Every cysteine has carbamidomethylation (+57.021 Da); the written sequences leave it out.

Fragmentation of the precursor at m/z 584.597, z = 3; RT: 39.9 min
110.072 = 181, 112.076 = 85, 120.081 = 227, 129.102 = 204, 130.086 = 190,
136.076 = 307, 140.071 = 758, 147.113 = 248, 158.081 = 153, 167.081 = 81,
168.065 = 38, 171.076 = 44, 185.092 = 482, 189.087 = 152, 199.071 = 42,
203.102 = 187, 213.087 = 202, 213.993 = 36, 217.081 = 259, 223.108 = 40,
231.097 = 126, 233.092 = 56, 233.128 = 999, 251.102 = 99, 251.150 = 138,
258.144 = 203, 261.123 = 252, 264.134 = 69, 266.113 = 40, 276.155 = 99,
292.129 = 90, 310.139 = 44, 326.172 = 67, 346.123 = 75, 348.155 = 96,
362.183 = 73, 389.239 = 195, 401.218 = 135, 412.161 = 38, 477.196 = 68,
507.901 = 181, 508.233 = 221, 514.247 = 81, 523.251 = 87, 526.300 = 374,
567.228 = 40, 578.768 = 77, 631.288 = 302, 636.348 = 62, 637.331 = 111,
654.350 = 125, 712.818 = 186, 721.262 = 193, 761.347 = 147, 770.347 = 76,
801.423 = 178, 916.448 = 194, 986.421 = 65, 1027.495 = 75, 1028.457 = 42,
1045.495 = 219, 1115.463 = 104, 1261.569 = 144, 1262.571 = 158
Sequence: ETPYSEEDFQHLQ[+0.9840]K
Match confidence: very high, 99%
Lower-ranked matches: none
Calculated monoisotopic mass: 1750.7686 Da | Explained intensity: 76% | Taxon: Homo sapiens | Neutral mass: 1750.769 Da | Order not shown by the fragments: E1-T2, S5-E6
Assignments:
110.072 = 181 "imm(H)", 112.076 = 85 "?", 120.081 = 227 "imm(F)", 129.102 = 204 "y_1-H2O", 130.086 = 190 "y_1-NH3",
136.076 = 307 "imm(Y)", 140.071 = 758 "?", 147.113 = 248 "y_1", 158.081 = 153 "?", 167.081 = 81 "?",
168.065 = 38 "?", 171.076 = 44 "?", 185.092 = 482 "?", 189.087 = 152 "internal SE-CO", 199.071 = 42 "internal SE-H2O",
203.102 = 187 "a_2", 213.087 = 202 "b_2-H2O", 213.993 = 36 "?", 217.081 = 259 "internal SE", 223.108 = 40 "internal YS-CO",
231.097 = 126 "b_2", 233.092 = 56 "internal YS-H2O", 233.128 = 999 "internal PY-CO", 251.102 = 99 "internal YS", 251.150 = 138 "internal HL",
258.144 = 203 "y_2-H2O", 261.123 = 252 "internal PY", 264.134 = 69 "?", 266.113 = 40 "?", 276.155 = 99 "y_2",
292.129 = 90 "?", 310.139 = 44 "b_3-H2O", 326.172 = 67 "?", 346.123 = 75 "internal SEE", 348.155 = 96 "internal PYS",
362.183 = 73 "?", 389.239 = 195 "y_3", 401.218 = 135 "y_6++", 412.161 = 38 "?", 477.196 = 68 "internal PYSE",
507.901 = 181 "y_12+++", 508.233 = 221 "y_12+++ iso1", 514.247 = 81 "y_8-H2O++", 523.251 = 87 "y_8++", 526.300 = 374 "y_4",
567.228 = 40 "?", 578.768 = 77 "y_9-H2O++", 631.288 = 302 "y_10++", 636.348 = 62 "?", 637.331 = 111 "y_5-NH3",
654.350 = 125 "y_5", 712.818 = 186 "y_11++", 721.262 = 193 "internal PYSEED", 761.347 = 147 "y_12++", 770.347 = 76 "?",
801.423 = 178 "y_6", 916.448 = 194 "y_7", 986.421 = 65 "?", 1027.495 = 75 "?", 1028.457 = 42 "y_8-NH3",
1045.495 = 219 "y_8", 1115.463 = 104 "?", 1261.569 = 144 "y_10", 1262.571 = 158 "y_10 iso1"

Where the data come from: The sample derives from Homo sapiens. Enzyme: trypsin. Spectra were acquired by HCD fragmentation.